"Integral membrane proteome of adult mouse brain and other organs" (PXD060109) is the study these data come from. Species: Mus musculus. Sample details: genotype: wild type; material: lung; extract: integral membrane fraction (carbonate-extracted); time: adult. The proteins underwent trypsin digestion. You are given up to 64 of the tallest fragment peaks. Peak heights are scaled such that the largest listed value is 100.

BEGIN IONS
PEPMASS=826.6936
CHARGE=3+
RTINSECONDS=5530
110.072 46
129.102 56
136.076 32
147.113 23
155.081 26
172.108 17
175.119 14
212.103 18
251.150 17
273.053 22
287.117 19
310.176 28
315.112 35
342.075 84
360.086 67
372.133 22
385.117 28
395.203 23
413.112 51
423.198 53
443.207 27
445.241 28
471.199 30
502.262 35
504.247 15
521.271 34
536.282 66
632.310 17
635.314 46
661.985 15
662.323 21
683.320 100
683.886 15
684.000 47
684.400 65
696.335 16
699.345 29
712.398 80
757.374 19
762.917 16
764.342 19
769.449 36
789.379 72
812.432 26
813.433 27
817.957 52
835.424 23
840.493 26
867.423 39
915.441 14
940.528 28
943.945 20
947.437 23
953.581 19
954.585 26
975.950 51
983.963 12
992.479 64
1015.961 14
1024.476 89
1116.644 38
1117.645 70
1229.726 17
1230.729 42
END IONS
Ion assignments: 147.113 y1 +K; 310.176 y2 +Y; 521.271 y4 +PN; 635.314 y5 +N; 632.310 y10(2+); 696.335 y11(2+) +Q; 789.379 y12(2+) +W; 867.423 y14(2+) +GV; 947.437 y15(2+) +C(cam); 975.950 y16(2+) +G; 1024.476 y17(2+) +P; 273.053 b2 +C(pyrocam)E; 360.086 b3 +S; 129.102 y1-H2O; 504.247 y4-NH3; 835.424 y14-CH4SO(2+); 915.441 y15-CH4SO(2+); 943.945 y16-CH4SO(2+); 992.479 y17-CH4SO(2+); 1015.961 y17-NH3(2+); 342.075 b3-H2O; 413.112 b4-H2O; 315.112 int PGC(cam); 372.133 int PGC(cam)G; 471.199 int PGC(cam)GV; 136.076 imm. Y
Peptide call: C(pyrocam)ESAPGC(cam)GVWQRPM(ox)IDNPNYK (0.60); C(pyrocam)ESAPGC(cam)GVWQRP(ox)MIDNPNYK (0.10)
The site of the modification is ambiguous.